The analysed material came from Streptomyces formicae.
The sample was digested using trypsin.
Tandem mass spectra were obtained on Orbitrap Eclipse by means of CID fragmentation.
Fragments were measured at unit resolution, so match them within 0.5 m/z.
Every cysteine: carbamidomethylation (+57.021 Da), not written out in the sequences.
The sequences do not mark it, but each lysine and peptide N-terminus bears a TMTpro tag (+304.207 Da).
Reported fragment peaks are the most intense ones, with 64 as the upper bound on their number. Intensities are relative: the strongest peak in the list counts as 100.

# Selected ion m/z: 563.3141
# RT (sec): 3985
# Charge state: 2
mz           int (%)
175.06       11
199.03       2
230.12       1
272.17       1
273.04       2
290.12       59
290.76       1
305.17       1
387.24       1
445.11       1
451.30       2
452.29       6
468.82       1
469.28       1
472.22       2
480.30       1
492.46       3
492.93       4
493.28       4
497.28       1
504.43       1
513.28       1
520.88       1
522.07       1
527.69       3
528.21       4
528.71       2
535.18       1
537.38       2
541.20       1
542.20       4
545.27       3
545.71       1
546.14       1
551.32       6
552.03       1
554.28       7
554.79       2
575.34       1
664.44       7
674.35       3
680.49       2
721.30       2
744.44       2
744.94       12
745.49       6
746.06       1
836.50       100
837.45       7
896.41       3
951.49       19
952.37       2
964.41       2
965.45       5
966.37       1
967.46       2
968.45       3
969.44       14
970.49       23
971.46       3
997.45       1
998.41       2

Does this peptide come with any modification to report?
No, there is none to report.

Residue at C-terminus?
Arginine, i.e. R.

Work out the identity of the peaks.
175.06 (y1 +R), 290.12 (y2 +D), 674.35 (y6), 452.29 (b1 +F), 551.32 (b2 +V), 664.44 (b3 +L), 836.50 (b5 +GD), 951.49 (b6 +D), 273.04 (y2-NH3), 554.28 (precursor-H2O(2+)), 837.45 (b5+i), 952.37 (b6+i)

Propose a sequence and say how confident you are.
FVLGDDR
Estimated confidence: 99%
Close rivals: -

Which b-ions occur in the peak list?
b1, b2, b3, b5 and b6.

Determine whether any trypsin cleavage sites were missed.
None were missed.

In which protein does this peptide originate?
cAMP-binding proteins-catabolite gene activator and regulatory subunit of cAMP-dependent protein kinase (KY5_2744, A0A291Q809), residues 55 to 61.

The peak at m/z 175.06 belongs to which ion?
You are looking at y1 at m/z 175.06, which corresponds to the last residue (R), charge 1+.